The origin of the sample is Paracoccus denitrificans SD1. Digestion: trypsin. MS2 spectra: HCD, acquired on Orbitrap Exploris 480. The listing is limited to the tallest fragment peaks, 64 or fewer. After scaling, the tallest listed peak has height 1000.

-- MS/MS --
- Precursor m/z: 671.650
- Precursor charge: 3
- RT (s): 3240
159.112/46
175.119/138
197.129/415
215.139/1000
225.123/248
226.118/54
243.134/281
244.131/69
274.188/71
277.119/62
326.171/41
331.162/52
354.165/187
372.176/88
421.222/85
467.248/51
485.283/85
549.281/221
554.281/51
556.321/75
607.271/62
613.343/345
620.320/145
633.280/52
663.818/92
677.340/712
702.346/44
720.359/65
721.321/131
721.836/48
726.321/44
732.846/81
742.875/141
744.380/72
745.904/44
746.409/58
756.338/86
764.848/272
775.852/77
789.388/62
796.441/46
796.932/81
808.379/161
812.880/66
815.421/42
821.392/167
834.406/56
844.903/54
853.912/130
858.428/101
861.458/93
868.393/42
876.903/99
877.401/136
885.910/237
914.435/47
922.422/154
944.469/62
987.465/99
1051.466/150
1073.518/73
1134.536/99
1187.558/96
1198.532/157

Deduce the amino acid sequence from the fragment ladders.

Precursor (3+) at m/z 671.650: neutral mass 2011.928 Da.

y series, reading in from the C-terminus, initial value water plus a proton (19.018):
y1 175.119: +156.101 = R
y2 274.188: +99.069 = V
y3 421.222: +147.034 = M(+15.99)
y4 549.281: +128.059 = Q
y5 620.320: +71.039 = A
y6 677.340: +57.020 = G
y7 808.379: +131.039 = M
y8 922.422: +114.043 = N
y9 1051.466: +129.044 = E
y10 1198.532: +147.066 = F
Last y -> MH+ (whole peptide): 814.40 = an unresolved gap

b ladder, read from the N-terminal end, beginning with a proton (1.007):
b2 243.134: +242.127 = a gap that fits E + L/I, or K + N (order open)
b3 372.176: +129.042 = E
b 815.421: +443.245 = an unresolved gap

Partial sequence: {242.127}E{443.245}FENMGAQM(+15.99)VR.

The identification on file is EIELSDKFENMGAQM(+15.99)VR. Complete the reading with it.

242.127 Da is EI, whose residues add up to 242.127.
443.245 Da is LSDK, whose residues add up to 443.238.
The peptide's calculated mass is 2011.934 Da.

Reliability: near certain
Matched peaks: 215.139: a2, 677.340: y6, 613.343: y6-CH4SO, 243.134: b2, 764.848: y13^2, 225.123: b2-H2O, 885.910: y15^2, 549.281: y4, 354.165: b3-H2O, 821.392: y14^2, 808.379: y7, 1198.532: y10, 922.422: y8, 1051.466: y9, 620.320: y5, 175.119: y1, 877.401: y15-NH3^2, 853.912: y15-CH4SO^2, 858.428: y8-CH4SO, 876.903: y15-H2O^2, 987.465: y9-CH4SO, 1134.536: y10-CH4SO, 1187.558: b10-H2O, 663.818: y11^2, 372.176: b3, 756.338: y13-NH3^2, 485.283: y4-CH4SO, 421.222: y3, 732.846: y13-CH4SO^2, 556.321: y5-CH4SO, 1073.518: b9-H2O, 744.380: y7-CH4SO, 274.188: y2, 244.131: internal DK, 812.880: y14-NH3^2, 277.119: internal FE, 944.469: b8-H2O, 789.388: y14-CH4SO^2, 331.162: internal SDK, 554.281: b5-H2O, 467.248: b4-H2O, 815.421: b7